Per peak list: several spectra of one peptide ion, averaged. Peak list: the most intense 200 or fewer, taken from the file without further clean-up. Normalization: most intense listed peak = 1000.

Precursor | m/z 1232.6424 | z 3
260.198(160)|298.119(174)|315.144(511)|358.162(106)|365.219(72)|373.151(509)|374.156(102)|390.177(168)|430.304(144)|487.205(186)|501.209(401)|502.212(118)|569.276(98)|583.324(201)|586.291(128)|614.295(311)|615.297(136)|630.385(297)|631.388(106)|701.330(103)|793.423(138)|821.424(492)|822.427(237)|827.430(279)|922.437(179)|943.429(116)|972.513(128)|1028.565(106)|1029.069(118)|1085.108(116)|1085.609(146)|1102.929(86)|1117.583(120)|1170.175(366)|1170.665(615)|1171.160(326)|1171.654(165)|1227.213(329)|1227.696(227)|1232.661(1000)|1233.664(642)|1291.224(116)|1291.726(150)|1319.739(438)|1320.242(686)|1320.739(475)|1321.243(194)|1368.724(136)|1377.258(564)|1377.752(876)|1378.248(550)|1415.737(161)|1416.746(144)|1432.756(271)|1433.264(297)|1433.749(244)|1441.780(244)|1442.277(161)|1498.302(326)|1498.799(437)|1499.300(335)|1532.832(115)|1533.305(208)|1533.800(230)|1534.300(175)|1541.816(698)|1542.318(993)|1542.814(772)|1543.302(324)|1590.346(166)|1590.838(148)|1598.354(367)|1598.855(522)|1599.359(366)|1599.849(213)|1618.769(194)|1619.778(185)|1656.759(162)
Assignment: DAWQLSNQN(+0.98)GEIGLLLAETLIALNRSEDAEAVLK (confidence 90%)
Mods: deamidation on N9
Elemental formula: C161H263N43O56
Calculated mass: 3694.9054 Da
Backbone bonds with an ion: 15 of 33
Protein match: Chaperedoxin (cnoX, P77395)
Residues: 139-172
Fragment assignments: 1542.318 is y29++ isotope, 1377.752 is y26++ isotope, 1542.814 is y29++ 2nd isotope, 1541.816 is y29++, 1320.242 is y25++ isotope, 1170.665 is y22++ isotope, 1377.258 is y26++, 1378.248 is y26++ 2nd isotope, 1598.855 is y30++ isotope, 315.144 is internal-WQ, 373.151 is b3, 1320.739 is y25++ 2nd isotope, 1319.739 is y25++, 1498.799 is y28++ isotope, 501.209 is b4, 1598.354 is y30++, 1170.175 is y22++, 1599.359 is y30++ 2nd isotope, 1499.300 is y28++ 2nd isotope, 1171.160 is y22++ 2nd isotope, 1498.302 is y28++, 1543.302 is y29++ 3rd isotope, 614.295 is b5, 630.385 is y6, 1433.264 is y27-NH3++ isotope, 1432.756 is y27-NH3++, 1433.749 is y27-NH3++ 2nd isotope, 1533.800 is y29-NH3++ isotope, 1599.849 is y30++ 3rd isotope, 1533.305 is y29-NH3++, 1321.243 is y25++ 3rd isotope, 1534.300 is y29-NH3++ 2nd isotope, 1171.654 is y22++ 3rd isotope, 1415.737 is y13, 260.198 is y2, 1291.726 is y24++ isotope, 1085.609 is y20++ isotope, 430.304 is y4, 1416.746 is y13 isotope, 615.297 is b5 isotope, 1368.724 is y26-NH3++, 586.291 is a5, 1117.583 is y10, 1029.069 is y19++ isotope, 502.212 is b4 isotope, 1291.224 is y24++, 1085.108 is y20++, 943.429 is b8, 1532.832 is y29-H2O++, 631.388 is y6 isotope, 1028.565 is y19++, 701.330 is b6, 374.156 is b3 isotope

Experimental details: Sample species: Escherichia coli. Method used for fragmentation: HCD.